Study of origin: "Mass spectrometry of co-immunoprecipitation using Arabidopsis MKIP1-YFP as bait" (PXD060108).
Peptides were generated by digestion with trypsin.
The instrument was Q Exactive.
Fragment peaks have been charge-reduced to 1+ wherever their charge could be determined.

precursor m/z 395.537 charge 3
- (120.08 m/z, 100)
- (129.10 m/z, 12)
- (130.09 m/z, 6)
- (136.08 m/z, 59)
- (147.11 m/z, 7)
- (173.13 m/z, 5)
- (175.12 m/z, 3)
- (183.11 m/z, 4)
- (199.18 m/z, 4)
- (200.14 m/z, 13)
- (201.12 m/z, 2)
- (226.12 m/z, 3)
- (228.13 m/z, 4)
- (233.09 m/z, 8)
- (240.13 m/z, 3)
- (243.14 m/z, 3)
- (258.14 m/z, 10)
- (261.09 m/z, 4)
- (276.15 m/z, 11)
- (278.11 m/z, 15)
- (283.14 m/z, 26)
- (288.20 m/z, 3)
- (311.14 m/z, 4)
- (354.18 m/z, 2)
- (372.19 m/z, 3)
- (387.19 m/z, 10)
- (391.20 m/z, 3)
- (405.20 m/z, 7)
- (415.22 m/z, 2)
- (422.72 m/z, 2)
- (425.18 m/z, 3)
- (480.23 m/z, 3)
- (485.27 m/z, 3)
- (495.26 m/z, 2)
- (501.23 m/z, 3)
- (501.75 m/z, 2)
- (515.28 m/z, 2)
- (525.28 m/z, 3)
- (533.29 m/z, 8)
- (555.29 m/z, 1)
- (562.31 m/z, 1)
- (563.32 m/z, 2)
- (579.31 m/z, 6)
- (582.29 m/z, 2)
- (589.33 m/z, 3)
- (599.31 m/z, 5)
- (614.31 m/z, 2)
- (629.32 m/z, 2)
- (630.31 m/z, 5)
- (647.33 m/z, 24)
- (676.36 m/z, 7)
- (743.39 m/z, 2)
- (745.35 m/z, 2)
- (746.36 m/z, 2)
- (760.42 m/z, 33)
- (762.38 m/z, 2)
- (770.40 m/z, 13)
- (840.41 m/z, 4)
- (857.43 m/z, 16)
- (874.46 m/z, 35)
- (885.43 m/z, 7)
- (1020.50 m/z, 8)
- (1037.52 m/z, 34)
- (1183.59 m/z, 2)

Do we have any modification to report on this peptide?
No, none to report.

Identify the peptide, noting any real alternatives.
FYNLNKEEK
ID confidence: 99%

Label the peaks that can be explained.
147.11 y1+
276.15 y2+
405.20 y3+
533.29 y4+
647.33 y5+
760.42 y6+
874.46 y7+
1037.52 y8+
311.14 b2+
425.18 b3+
129.10 y1-H2O+
130.09 y1-NH3+
258.14 y2-H2O+
387.19 y3-H2O+
515.28 y4-H2O+
629.32 y5-H2O+
630.31 y5-NH3+
743.39 y6-NH3+
857.43 y7-NH3+
283.14 a2+
200.14 int(NL-CO)
228.13 int(NL)
243.14 int(NK)
278.11 int(YN)
354.18 int(NKE-H2O)
372.19 int(NKE)
391.20 int(YNL)
485.27 int(LNKE)
501.23 int(NKEE)
120.08 imm F
136.08 imm Y

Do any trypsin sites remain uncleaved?
1: after K6.

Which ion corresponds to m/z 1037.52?
The peak at m/z 1037.52 belongs to y8+, i.e. the last 8 residues (YNLNKEEK), charge 1+.

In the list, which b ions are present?
b2 and b3.